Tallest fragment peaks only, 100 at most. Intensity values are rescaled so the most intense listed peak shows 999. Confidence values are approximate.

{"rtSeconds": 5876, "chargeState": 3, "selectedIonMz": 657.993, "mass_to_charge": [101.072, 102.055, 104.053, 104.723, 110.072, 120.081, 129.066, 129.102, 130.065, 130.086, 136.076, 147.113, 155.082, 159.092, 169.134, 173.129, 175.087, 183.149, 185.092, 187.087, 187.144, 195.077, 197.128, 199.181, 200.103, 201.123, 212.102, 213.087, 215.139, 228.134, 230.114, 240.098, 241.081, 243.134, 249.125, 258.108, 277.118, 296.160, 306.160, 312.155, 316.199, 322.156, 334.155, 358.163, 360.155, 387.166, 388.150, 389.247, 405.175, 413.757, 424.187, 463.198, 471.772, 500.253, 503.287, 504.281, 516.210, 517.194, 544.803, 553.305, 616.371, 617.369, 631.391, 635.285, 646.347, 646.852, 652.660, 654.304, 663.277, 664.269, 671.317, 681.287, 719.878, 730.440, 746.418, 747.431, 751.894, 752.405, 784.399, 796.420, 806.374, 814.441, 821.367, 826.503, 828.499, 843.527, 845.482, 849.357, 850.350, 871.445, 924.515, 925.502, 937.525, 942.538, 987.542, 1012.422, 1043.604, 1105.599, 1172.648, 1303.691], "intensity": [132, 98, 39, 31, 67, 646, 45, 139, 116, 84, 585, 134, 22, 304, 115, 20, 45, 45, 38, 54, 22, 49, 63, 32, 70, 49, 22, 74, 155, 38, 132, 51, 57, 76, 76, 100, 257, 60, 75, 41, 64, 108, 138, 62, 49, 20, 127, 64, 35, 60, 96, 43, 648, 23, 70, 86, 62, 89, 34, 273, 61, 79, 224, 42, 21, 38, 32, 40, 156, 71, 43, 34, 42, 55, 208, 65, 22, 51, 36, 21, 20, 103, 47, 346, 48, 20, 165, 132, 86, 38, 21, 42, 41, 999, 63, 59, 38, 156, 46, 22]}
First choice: QEFEFWYPVDLRASGK [near certain]
Chemical formula: C93H130N22O26
Calculated mass: 1970.9527 Da
Bonds covered: 10 of 15
Protein: Leucine--tRNA ligase, cytoplasmic (Lars1, Q8BMJ2)
Location: 662-677
Organism: Mus musculus
Observed mass: 1970.957 Da
Annotation:
mz,ion
101.072,a1
102.055,imm E
120.081,imm F
129.102,y1-18
130.086,y1-17
136.076,imm Y
147.113,y1
159.092,imm W
169.134,int PV-28
197.128,int PV
230.114,a2
240.098,b2-18
241.081,b2-17
249.125,int EF-28
258.108,b2
277.118,int EF
306.160,int FW-28
312.155,int PVD
316.199,y6^2
334.155,int FW
387.166,b3-18
388.150,b3-17
405.175,b3
424.187,int FEF
463.198,int EFW
471.772,y9^2
516.210,b4-18
517.194,b4-17
553.305,y10^2
631.391,y6
646.347,y11^2
663.277,b5-18
664.269,b5-17
681.287,b5
719.878,y12^2
746.418,y7
784.399,y13^2
845.482,y8
849.357,b6-18
850.350,b6-17
925.502,y9-17
942.538,y9
1012.422,b7-18
1105.599,y10

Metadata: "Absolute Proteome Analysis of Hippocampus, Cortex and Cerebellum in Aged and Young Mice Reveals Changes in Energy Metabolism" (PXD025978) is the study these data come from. The sample under study is from Mus musculus. The sample: strain: C57BL/10J; extract: SDS lysate, MED FASP LysC and trypsin digest. Proteins were digested with trypsin. Spectra were recorded on Q Exactive HF using HCD fragmentation.